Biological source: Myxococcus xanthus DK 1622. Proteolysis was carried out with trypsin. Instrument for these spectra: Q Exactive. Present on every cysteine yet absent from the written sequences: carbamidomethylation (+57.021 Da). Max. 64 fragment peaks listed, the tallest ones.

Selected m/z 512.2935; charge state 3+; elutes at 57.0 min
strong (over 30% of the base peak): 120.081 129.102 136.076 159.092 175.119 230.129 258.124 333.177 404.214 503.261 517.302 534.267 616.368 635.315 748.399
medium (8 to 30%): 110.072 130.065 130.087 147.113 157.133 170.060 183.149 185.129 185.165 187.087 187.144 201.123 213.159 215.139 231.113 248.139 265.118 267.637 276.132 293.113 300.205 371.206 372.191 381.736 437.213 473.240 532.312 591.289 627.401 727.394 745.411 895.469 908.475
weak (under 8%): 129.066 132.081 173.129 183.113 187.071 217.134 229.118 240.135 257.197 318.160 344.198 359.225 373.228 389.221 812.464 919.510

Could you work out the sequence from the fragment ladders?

The precursor ion at m/z 512.2935 carries charge 3+, so its neutral mass is 1533.859 Da.

y ions read from the C-terminal end; the starting point is water plus a proton (19.018):
y1 147.113: +128.095 = K
y ion 333.177: +186.064 = perhaps W, or A + D, or E + G (order unknown)
y ion 404.214: +71.037 = A
y ion 517.302: +113.088 = L/I
y ion 616.368: +99.066 = V
y ion 745.411: +129.043 = E
y ion 908.475: +163.064 = Y
MH+ - last y ion: 626.39 = an open gap

Take a proton (1.007) as the start and read the b series from the N-terminus:
b2 257.197: +256.190 = tentatively K + K
b ion 627.401: +370.204 = an open gap
b ion 919.510: +292.109 = perhaps E + Y (order unknown)

Sequence with mass gaps: <256.190><370.204>YEVLA<186.064>K. L stands for leucine or isoleucine, which have the same mass.

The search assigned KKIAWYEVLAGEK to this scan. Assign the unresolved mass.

KK accounts for the 256.190 gap (calc. 256.190).
IAW accounts for the 370.204 gap (calc. 370.200).
GE accounts for the 186.064 gap (calc. 186.064).
The whole peptide comes to 1533.856 Da, against 1533.859 measured.

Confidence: near certain, 99%
Labelled peaks:
147.113  y1 +K
333.177  y3 +GE
404.214  y4 +A
517.302  y5 +L
616.368  y6 +V
745.411  y7 +E
908.475  y8 +Y
257.197  b2 +KK
129.102  b2++
627.401  b5 +IAW
919.510  b7 +YE
130.087  y1-NH3
727.394  y7-H2O
371.206  IAW internal
136.076  immonium Y
159.092  immonium W